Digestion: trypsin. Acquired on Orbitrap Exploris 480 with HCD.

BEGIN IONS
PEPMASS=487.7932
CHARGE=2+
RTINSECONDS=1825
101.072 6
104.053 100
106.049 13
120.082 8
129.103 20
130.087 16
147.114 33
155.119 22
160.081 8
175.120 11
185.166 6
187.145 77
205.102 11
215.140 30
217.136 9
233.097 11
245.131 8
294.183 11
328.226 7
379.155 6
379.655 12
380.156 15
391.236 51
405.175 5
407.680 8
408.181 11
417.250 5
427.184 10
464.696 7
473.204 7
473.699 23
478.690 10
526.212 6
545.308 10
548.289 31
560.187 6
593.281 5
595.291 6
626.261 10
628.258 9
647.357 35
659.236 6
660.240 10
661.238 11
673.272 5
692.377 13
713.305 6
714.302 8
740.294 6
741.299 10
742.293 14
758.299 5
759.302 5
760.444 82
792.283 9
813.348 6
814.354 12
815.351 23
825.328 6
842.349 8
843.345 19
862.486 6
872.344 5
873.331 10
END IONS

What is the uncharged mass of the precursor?
A neutral mass of 973.572 Da follows from (m/z − 1.00728) × 2.

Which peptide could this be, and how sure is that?
TILVMIER
Match confidence: 98%

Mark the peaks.
imm(M) at 104.053, y1 at 175.120, a2 at 187.145, b2 at 215.140, b3 at 328.226, y3 at 417.250, y4 at 548.289, y5 at 647.357, y6 at 760.444